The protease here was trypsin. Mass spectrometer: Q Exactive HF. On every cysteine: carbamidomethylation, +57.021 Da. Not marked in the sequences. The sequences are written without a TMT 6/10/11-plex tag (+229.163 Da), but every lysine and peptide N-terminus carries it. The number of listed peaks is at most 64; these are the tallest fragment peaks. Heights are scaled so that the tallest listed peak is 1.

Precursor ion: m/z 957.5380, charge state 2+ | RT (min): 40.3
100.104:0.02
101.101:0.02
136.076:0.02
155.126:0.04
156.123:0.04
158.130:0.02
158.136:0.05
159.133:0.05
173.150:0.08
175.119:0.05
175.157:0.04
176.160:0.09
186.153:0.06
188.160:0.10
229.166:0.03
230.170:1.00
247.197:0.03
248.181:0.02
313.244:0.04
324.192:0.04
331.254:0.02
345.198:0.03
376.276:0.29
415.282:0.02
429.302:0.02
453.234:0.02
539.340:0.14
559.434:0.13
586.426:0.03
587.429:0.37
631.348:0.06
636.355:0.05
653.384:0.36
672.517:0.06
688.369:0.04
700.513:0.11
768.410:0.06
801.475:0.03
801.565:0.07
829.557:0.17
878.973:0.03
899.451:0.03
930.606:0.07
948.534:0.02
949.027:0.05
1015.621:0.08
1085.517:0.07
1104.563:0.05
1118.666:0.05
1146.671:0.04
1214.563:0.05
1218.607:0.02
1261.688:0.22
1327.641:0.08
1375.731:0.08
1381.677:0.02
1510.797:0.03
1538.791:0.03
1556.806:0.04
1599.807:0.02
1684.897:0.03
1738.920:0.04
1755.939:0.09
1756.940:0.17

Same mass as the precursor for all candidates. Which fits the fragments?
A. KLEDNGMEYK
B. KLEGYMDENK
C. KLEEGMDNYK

Which one? C, KLEEGMDNYK. In terms of matched b and y ions, the counts are 11 for A, 8 for B and 18 for C.

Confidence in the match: 0.99
Interpreted peaks: 376.276 is y1, 539.340 is y2, 653.384 is y3, 768.410 is y4, 899.451 is y5, 1085.517 is y7, 1214.563 is y8, 1327.641 is y9, 587.429 is b1, 700.513 is b2, 829.557 is b3, 1015.621 is b5, 1146.671 is b6, 1261.688 is b7, 631.348 is b7++, 1375.731 is b8, 688.369 is b8++, 1538.791 is b9, 636.355 is y3-NH3, 559.434 is a1, 672.517 is a2, 801.565 is a3, 1118.666 is a6, 1510.797 is a9, 948.534 is precursor-H2O++, 949.027 is precursor-NH3++, 136.076 is imm(Y), 230.170 is whole tag